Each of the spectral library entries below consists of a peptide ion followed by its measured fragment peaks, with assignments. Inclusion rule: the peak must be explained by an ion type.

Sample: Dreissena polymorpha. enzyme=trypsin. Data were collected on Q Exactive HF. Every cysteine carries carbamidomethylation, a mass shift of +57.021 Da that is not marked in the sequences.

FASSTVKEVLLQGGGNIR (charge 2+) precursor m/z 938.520
175.1189 19 y1
191.1183 11 a2
219.1129 18 b2
228.1360 4 int. NI
306.1456 13 b3
375.1718 4 b4-H2O
476.2169 14 b5-H2O
494.2213 4 b5
516.2908 12 y5
573.3110 32 y6
575.2753 9 b6-H2O
593.2949 4 b6
642.3807 21 y12^2
701.3714 43 y7
814.4573 55 y8
829.4650 14 y16^2
832.4183 6 b8-H2O
850.4313 25 b8
864.9916 4 y17^2
927.5375 64 y9
929.5231 12 p-H2O^2
930.0143 17 p-NH3^2
949.5028 15 b9
1026.6091 66 y10
1062.5884 11 b10
1155.6475 100 y11
1283.7467 94 y12
1382.8193 32 y13
1483.8721 12 y14
Est. probability: 99%

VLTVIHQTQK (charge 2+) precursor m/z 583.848
84.0813 75 K-NH3 immonium
86.0969 72 L/I immonium
110.0711 44 H immonium
129.1022 100 y1-H2O
130.0860 23 y1-NH3
147.1125 32 y1
173.1281 28 int. TV-CO
185.1647 96 a2
201.1234 20 int. TV
213.1597 41 b2
266.1246 9 int. HQ
296.1976 38 b3-H2O
314.2064 22 b3
376.2191 7 y3
395.2682 7 b4-H2O
427.2452 8 y7^2
477.7764 10 y8^2
504.2761 12 y4
641.3392 39 y5
754.4149 27 y6
853.4921 10 y7
954.5280 36 y8
Est. probability: 99%

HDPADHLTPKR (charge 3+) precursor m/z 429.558
110.0716 100 H immonium
141.1022 3 int. PA-CO
158.0923 1 y1-NH3
169.0972 3 int. PA
175.1188 26 y1
223.1554 3 int. HL-CO
225.0986 5 a2
226.1550 5 int. PK
235.0814 5 b2-H2O
251.1518 4 int. HL
253.0930 52 b2
284.1235 7 int. DPA
328.1328 2 b6-H2O^2
337.1383 16 b6^2
367.2268 3 y6-H2O^2
376.2317 6 y6^2
383.2401 5 y3-NH3
393.1886 5 a4
399.1526 3 int. DPAD
400.2664 21 y3
421.1817 8 b4
423.5555 1 p-H2O^3
424.7417 1 y7-H2O^2
433.7446 1 y7^2
469.2659 3 y8^2
484.2887 3 y4-NH3
501.3152 30 y4
508.7851 5 y9-H2O^2
517.7888 13 y9^2
534.2651 1 int. PADHL
536.2102 25 b5
596.3882 4 y5-H2O
614.3986 21 y5
645.2696 1 a6
655.2565 3 b6-H2O
673.2673 6 b6
751.4573 5 y6
866.4885 3 y7
937.5311 1 y8
Est. probability: 99%